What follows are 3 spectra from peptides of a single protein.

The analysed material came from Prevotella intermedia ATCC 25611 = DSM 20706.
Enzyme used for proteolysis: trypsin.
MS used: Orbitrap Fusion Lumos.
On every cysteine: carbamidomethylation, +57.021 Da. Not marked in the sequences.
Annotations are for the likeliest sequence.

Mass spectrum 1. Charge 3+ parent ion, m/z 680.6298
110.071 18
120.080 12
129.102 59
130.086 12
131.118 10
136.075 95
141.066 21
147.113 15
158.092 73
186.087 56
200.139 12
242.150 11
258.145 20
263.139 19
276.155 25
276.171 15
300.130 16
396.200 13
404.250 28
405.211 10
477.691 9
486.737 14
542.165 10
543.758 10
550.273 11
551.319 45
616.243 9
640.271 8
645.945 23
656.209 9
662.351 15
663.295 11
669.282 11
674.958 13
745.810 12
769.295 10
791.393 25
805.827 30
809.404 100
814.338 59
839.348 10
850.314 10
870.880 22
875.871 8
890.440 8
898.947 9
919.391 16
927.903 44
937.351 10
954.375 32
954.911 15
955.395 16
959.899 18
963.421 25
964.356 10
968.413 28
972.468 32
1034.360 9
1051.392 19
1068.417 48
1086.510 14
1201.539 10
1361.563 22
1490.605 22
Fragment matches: 147.11 [y1] | 276.16 [y2] | 404.25 [y3] | 551.32 [y4] | 809.40 [y6] | 972.47 [y7] | 486.74 [y7(2+)] | 1086.51 [y8] | 543.76 [y8(2+)] | 1201.54 [y9] | 1361.56 [y10] | 1490.61 [y11] | 745.81 [y11(2+)] | 814.34 [y12(2+)] | 870.88 [y13(2+)] | 927.90 [y14(2+)] | 963.42 [y15(2+)] | 186.09 [b2] | 300.13 [b3] | 550.27 [b5] | 839.35 [b7] | 954.38 [b8] | 477.69 [b8(2+)] | 1068.42 [b9] | 616.24 [b10(2+)] | 129.10 [y1-H2O] | 130.09 [y1-NH3] | 258.15 [y2-H2O] | 662.35 [y5-H2O] | 791.39 [y6-H2O] | 396.20 [y6-H2O(2+)] | 805.83 [y12-NH3(2+)] | 919.39 [y14-NH3(2+)] | 954.91 [y15-NH3(2+)] | 937.35 [b8-NH3] | 1051.39 [b9-NH3] | 158.09 [a2] | 674.96 [prec-NH3(3+)] | 276.17 [int(FK)] | 405.21 [int(EFK)] | 542.17 [int(HECD)] | 110.07 [imm. H] | 120.08 [imm. F] | 136.08 [imm. Y]
Candidates, best first:
- NANIHECDNYEEFKEK [confident, 99%]

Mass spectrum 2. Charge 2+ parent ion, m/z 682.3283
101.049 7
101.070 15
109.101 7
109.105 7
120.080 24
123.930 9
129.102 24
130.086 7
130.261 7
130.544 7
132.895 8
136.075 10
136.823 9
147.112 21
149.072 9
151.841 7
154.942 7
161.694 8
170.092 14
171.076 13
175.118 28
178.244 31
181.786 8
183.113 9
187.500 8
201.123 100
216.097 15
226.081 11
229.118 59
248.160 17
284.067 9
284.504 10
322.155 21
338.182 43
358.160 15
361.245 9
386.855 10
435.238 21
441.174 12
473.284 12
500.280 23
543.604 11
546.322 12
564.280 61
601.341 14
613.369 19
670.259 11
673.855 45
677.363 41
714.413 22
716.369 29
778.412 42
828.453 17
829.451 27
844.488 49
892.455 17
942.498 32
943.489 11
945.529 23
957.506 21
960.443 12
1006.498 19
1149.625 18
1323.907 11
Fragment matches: 175.12 [y1] | 322.16 [y2] | 435.24 [y3] | 564.28 [y4] | 677.36 [y5] | 778.41 [y6] | 892.46 [y7] | 1006.50 [y8] | 229.12 [b2] | 358.16 [b3] | 500.28 [y4-CH4SO] | 613.37 [y5-CH4SO] | 714.41 [y6-CH4SO] | 828.45 [y7-CH4SO] | 942.50 [y8-CH4SO] | 201.12 [a2]
Candidates, best first:
- DLENNTIEIM[Oxidation]R [confident, 99%]
Apparently also in the isolation window: QSGFTGGAINAITK (2+, m/z 682.86): 147.11 [y1] | 216.10 [b2] | 248.16 [y2] | 361.25 [y3] | 546.32 [y5] | 844.49 [y9] | 945.53 [y10] | 1149.63 [y12]

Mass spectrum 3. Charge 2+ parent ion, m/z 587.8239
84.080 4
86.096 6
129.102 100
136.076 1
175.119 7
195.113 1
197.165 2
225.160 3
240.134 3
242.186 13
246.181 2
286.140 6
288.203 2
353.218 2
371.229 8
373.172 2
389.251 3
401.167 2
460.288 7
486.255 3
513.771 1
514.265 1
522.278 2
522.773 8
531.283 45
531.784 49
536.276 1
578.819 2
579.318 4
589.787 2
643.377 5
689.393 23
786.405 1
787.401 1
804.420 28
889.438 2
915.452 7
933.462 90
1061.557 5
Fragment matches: 175.12 [y1] | 288.20 [y2] | 389.25 [y3] | 460.29 [y4] | 689.39 [y6] | 804.42 [y7] | 933.46 [y8] | 1061.56 [y9] | 531.28 [y9(2+)] | 242.19 [b2] | 371.23 [b3] | 486.26 [b4] | 786.41 [b7] | 787.40 [y7-NH3] | 915.45 [y8-H2O] | 522.28 [y9-H2O(2+)] | 522.77 [y9-NH3(2+)] | 225.16 [b2-NH3] | 353.22 [b3-H2O] | 578.82 [prec-H2O(2+)] | 373.17 [int(KED)] | 84.08 [imm. K-NH3] | 86.10 [imm. L/I] | 531.78 [y9(2+) isotope]
Candidates, best first:
- IKEDTQATIR [confident, 99%]

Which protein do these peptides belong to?
Proline--tRNA ligase (proS, A0A2M8M3A4).

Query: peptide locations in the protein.
DLENNTIEIMR (370-380), NANIHECDNYEEFKEK (418-433), IKEDTQATIR (454-463).

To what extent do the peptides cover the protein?
8% of the sequence (37 out of 493 residues).